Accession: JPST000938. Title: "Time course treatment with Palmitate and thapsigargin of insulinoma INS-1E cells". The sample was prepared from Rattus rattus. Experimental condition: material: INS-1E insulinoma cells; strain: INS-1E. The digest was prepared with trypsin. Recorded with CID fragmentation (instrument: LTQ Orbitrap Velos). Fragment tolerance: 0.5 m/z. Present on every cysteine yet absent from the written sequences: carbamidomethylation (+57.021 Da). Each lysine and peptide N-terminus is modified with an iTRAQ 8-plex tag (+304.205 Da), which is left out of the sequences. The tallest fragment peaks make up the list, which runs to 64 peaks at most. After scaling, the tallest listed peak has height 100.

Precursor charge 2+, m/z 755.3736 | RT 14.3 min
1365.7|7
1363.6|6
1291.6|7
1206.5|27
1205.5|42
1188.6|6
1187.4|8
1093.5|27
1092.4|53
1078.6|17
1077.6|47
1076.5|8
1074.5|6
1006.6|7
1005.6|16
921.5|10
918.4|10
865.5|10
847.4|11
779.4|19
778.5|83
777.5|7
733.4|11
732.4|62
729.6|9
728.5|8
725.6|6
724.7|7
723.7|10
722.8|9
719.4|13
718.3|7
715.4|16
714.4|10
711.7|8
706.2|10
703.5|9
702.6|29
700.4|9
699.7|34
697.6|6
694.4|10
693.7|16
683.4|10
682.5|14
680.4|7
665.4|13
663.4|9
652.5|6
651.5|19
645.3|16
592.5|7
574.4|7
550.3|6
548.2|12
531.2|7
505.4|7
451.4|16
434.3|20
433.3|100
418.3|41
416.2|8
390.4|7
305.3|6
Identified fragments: 433.3 is y4, 548.2 is y5 +D, 645.3 is y6 +P, 732.4 is y7 +S, 847.4 is y8 +D, 918.4 is y9 +A, 1005.6 is y10 +S, 1092.4 is y11 +S, 418.3 is b1 +L, 505.4 is b2 +S, 592.5 is b3 +S, 663.4 is b4 +A, 778.5 is b5 +D, 865.5 is b6 +S, 1077.6 is b8 +PD, 416.2 is y4-NH3, 531.2 is y5-NH3, 714.4 is y7-H2O, 715.4 is y7-NH3, 1074.5 is y11-H2O, 574.4 is b3-H2O, 390.4 is a1, 434.3 is y4 isotope, 733.4 is y7 isotope, 779.4 is b5 isotope, 1006.6 is y10 isotope, 1078.6 is b8 isotope, 1093.5 is y11 isotope
Peptide matches:
  LSSADSPDSGNR (secure, 99%)
Precursor mass error: -3.1 ppm | Protein: Enhancer trap locus 4 (Etl4, A0A8I6GEH8) | Protein positions: 1596-1607